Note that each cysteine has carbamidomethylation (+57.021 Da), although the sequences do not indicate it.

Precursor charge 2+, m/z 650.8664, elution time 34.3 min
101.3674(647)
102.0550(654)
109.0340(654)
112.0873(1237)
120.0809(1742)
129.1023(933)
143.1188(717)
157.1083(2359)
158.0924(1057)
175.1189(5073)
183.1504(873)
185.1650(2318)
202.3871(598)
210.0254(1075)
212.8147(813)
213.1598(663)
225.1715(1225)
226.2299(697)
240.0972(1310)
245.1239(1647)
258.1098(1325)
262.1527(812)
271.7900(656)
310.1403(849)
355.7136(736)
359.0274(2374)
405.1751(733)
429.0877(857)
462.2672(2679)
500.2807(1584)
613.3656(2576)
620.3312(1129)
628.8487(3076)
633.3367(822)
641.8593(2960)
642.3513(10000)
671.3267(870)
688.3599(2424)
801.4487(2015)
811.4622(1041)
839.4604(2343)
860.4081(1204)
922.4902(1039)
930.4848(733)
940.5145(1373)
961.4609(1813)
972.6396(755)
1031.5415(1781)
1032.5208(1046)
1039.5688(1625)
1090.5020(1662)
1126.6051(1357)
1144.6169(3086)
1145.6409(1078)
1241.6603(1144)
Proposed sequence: RITEIPETVSR
Estimated confidence: 99%
Modified residues: none
Chemical formula: C55H97N17O19
Theoretical neutral mass: 1299.7147 Da
Precursor error: +2.8 ppm
Measured neutral mass: 1299.718 Da
Residues whose order the peaks leave open: none
Identified fragments: 175.1189 y1+; 262.1527 y2+; 462.2672 y4+; 688.3599 y6+; 801.4487 y7+; 930.4848 y8+; 1031.5415 y9+; 1144.6169 y10+; 500.2807 b4+; 613.3656 b5+; 355.7136 b6++; 839.4604 b7+; 940.5145 b8+; 1039.5688 b9+; 1126.6051 b10+; 157.1083 y1-H2O+; 158.0924 y1-NH3+; 245.1239 y2-NH3+; 671.3267 y6-NH3+; 922.4902 b8-H2O+; 811.4622 a7+; 641.8593 prec-H2O++; 642.3513 prec-NH3++; 102.0550 immonium E; 112.0873 immonium R-NH3

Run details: The study's record names Mus musculus and Rattus norvegicus. enzyme=trypsin.